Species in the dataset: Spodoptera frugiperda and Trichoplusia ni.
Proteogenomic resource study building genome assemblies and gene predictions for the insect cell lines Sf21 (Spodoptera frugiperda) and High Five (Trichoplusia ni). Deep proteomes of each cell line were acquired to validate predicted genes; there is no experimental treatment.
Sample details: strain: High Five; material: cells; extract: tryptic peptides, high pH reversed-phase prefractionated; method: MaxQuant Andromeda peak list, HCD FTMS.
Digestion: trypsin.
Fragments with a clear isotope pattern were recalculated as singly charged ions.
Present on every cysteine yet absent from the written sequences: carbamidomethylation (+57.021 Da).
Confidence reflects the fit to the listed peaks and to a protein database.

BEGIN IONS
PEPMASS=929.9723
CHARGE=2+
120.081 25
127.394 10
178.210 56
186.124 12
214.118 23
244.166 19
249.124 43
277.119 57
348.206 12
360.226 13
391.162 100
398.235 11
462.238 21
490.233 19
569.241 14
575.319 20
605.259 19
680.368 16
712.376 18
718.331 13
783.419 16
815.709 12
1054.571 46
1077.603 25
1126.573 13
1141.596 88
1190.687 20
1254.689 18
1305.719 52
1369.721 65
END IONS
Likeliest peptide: FENVDISSAIAHLM[Oxidation]APK
Conf.: confident, 99%
Modifications: oxidation on M14
Monoisotopic mass: 1857.9295 Da
Precursor mass error: +0.3 ppm
Intensity explained: 82%
Cleavages seen: 11 of 16
From protein: FACT complex subunit (LOC113504542, A0A7E5WQQ8)
Protein positions: 163-179
Observed mass: 1857.930 Da
Peak labels:
immonium F	120.081
int NV-CO	186.124
int NV	214.118
y2	244.166
a2	249.124
b2	277.119
b3	391.162
y4	462.238
b4	490.233
y5	575.319
b5	605.259
y6	712.376
b6	718.331
y7	783.419
y10	1054.571
y11-CH4SO	1077.603
y11	1141.596
y12-CH4SO	1190.687
y12	1254.689
y13-CH4SO	1305.719
y13	1369.721